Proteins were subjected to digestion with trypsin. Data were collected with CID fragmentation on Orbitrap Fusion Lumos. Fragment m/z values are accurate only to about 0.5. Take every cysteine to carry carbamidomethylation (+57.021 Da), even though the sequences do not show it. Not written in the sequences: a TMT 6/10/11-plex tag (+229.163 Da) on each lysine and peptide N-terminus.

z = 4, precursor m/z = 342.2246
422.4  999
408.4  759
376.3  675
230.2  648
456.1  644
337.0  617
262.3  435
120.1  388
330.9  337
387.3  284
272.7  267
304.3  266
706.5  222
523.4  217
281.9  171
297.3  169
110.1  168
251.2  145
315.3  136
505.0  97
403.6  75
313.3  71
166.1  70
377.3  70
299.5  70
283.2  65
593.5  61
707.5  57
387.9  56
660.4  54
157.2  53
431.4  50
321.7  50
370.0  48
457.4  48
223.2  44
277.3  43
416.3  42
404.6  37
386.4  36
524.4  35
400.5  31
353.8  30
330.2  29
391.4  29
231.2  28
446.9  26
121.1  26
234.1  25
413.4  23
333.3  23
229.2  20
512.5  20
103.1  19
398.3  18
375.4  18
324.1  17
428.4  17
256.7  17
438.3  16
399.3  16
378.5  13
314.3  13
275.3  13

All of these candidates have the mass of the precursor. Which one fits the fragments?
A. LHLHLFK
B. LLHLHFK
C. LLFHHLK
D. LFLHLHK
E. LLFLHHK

It is B, LLHLHFK.

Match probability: 99%
Peak assignments: 110.1 [Imm-H], 120.1 [Imm-F], 262.3 [y2^2], 281.9 [b5^3], 297.3 [b3^2], 304.3 [y5^3], 315.3 [a1], 330.9 [y3^2 or b6^3], 353.8 [b4^2], 376.3 [y1], 377.3 [y1+i], 387.3 [y4^2], 422.4 [b5^2], 456.1 [y5^2], 523.4 [y2], 524.4 [y2+i], 593.5 [b3], 660.4 [y3], 706.5 [b4], 707.5 [b4+i]